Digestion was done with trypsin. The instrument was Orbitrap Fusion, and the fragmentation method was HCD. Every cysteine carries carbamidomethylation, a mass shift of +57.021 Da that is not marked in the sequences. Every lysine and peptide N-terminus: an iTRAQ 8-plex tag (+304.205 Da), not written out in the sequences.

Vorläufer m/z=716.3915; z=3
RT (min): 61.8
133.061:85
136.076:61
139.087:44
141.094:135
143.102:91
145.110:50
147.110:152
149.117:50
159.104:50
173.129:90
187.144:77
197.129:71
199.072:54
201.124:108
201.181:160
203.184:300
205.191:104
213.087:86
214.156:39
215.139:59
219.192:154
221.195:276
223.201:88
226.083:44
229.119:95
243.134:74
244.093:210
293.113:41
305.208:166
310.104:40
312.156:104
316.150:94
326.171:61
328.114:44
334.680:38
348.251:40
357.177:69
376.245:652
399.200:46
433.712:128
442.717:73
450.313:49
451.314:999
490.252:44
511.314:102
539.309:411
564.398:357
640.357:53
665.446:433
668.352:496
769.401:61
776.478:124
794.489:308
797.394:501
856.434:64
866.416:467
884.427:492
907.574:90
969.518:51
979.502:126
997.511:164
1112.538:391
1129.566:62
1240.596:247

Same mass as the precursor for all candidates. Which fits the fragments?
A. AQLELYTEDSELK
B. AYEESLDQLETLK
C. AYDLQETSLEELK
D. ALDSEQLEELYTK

AYEESLDQLETLK, option B. For the b and y ions, the match counts are 3 for A, 13 for B, 4 for C and 2 for D.

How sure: very strong, 99%
Ion assignments: Imm-Y (136.076), int(SL-CO) (173.129), int(TL-CO) (187.144), int(TL-H2O) (197.129), int(SL) (201.124), int(TL) (215.139), int(LD) (229.119), int(LE) (243.134), int(DQ) (244.093), int(YE) (293.113), int(SLD) (316.150), a1 (348.251), int(LDQ) (357.177), b1 (376.245), y1 (451.314), a2 (511.314), b2 (539.309), y2 (564.398), a3 (640.357), y3 (665.446), b3 (668.352), a4 (769.401), y4-H2O (776.478), y4 (794.489), b4 (797.394), a5 (856.434), b5-H2O (866.416), b5 (884.427), y5 (907.574), a6 (969.518), b6-H2O (979.502), b6 (997.511), b7 (1112.538), b8 (1240.596)